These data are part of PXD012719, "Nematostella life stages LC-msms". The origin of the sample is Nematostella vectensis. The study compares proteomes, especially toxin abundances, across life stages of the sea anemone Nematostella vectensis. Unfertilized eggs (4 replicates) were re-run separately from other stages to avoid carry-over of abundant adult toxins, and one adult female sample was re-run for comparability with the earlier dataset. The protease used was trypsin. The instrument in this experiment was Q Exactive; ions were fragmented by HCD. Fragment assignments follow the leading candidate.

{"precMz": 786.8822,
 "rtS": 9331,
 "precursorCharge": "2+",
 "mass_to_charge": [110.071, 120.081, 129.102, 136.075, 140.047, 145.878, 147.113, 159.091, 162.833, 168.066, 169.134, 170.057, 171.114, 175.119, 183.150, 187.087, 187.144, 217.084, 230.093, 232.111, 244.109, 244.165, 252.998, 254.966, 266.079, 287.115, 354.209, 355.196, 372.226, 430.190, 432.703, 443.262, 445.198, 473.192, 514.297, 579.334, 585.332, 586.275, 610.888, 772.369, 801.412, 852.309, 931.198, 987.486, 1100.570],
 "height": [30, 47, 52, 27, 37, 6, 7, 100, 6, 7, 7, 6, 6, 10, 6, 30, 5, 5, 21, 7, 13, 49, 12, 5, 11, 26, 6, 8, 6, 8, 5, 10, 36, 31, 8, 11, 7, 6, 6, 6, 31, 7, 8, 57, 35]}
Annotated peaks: 129.102 -> y1-H2O; 147.113 -> y1; 159.091 -> immonium W; 217.084 -> internal SE; 230.093 -> b1; 244.109 -> internal GW; 244.165 -> y2; 287.115 -> b2; 355.196 -> y3-NH3; 372.226 -> y3; 443.262 -> y4; 445.198 -> a3; 473.192 -> b3; 514.297 -> y5; 585.332 -> y6; 586.275 -> b4; 772.369 -> b5; 801.412 -> y8; 987.486 -> y9; 1100.570 -> y10
Likeliest peptide: [Carbamyl]-WGWLWSEAAAQPK, 0.85
Formula: C75H101N19O19
Theoretical neutral mass: 1571.7521 Da
Precursor mass error: -1.4 ppm
Explained intensity: 62%
Backbone bonds with an ion: 11 of 12
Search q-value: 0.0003
Protein: protein disulfide-isomerase (NEMVEDRAFT_v1g117546, A7SGL1)
Species: Nematostella vectensis
Observed mass: 1571.750 Da
Residues the ladder does not order: S6-E7